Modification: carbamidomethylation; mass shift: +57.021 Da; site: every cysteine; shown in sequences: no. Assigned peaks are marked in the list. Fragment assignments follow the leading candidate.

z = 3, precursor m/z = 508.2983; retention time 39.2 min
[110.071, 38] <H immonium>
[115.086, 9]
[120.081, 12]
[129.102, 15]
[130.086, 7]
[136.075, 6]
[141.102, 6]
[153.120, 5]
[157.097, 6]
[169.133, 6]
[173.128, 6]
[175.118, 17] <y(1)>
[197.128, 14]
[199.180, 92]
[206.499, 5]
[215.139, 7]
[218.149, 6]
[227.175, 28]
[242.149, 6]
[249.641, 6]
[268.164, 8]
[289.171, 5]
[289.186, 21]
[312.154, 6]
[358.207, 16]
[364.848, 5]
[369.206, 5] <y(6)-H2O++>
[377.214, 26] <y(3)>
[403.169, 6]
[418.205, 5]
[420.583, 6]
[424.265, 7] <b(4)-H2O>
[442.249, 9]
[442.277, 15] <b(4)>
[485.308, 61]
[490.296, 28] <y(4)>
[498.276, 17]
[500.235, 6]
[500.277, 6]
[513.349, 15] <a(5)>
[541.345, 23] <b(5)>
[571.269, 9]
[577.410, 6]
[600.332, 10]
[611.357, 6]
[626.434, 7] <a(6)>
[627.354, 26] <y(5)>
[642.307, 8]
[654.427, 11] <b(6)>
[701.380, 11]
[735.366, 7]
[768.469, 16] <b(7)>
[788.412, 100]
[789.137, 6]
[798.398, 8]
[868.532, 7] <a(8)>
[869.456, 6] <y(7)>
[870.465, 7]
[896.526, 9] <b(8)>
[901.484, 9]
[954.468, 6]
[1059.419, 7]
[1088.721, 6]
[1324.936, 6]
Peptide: RALTVLNQHLTTR, 99%
Elemental formula: C65H115N23O19 | Precursor mass error: -0.6 ppm | Matched intensity: 29% | Organism: Sparus aurata | Neutral mass: 1521.873 Da | Order taken from the database: R1-T4
Probably co-isolated: LLSTDPVAAK, 2+, precursor 507.80. Ions: y(2) 218.149, b(2) 227.175, y(3) 289.186, y(5) 485.308, y(6) 600.332, y(7) 701.380, y(8) 788.412

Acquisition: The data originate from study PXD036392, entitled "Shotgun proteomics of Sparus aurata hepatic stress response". Biological source: Sparus aurata. Protease: trypsin. Acquisition was done on Q Exactive.